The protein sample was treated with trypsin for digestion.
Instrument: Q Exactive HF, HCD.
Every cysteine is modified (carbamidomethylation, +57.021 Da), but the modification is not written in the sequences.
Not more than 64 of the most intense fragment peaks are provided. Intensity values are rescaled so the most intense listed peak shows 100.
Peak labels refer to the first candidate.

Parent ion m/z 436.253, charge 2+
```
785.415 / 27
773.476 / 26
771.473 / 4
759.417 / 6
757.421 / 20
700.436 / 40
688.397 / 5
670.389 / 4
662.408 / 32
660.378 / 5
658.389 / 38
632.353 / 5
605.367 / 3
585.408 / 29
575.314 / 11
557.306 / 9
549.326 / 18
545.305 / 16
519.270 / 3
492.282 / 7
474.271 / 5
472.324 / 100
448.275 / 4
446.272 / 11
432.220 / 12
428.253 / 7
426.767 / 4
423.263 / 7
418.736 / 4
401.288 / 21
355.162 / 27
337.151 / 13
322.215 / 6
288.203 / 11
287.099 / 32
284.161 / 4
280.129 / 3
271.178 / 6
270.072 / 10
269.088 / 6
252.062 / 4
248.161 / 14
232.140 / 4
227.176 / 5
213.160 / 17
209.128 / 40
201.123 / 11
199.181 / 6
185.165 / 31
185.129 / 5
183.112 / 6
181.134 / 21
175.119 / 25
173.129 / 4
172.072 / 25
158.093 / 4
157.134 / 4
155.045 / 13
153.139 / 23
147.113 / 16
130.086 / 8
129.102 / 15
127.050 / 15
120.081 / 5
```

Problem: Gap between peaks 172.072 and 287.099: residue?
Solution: Gap of 115.027 observed, consistent with residue mass 115.027 for aspartate (D).

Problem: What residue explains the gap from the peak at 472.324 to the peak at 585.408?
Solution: The step is 113.084; leucine or isoleucine (L/I) has residue mass 113.084 and matches it.

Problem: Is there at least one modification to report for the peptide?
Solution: Modifications to report: none.

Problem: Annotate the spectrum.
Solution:
- y1 +R, 175.119
- y2 +L, 288.203
- y3 +L, 401.288
- y4 +A, 472.324
- y5 +I, 585.408
- y6 +D, 700.436
- b2 +GN, 172.072
- b3 +D, 287.099
- y1-NH3, 158.093
- y2-NH3, 271.178
- b2-NH3, 155.045
- b3-H2O, 269.088
- b3-NH3, 270.072

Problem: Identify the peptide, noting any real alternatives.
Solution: GNDIALLR, probability 99%

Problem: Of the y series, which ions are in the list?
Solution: y1, y2, y3, y4, y5 and y6.

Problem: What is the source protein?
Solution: Putative elastase-1-like isoform 2 (SMAX5B_001688, A0A2U9CWS8), residues 122 to 129; number of other genes with the same peptide: 1.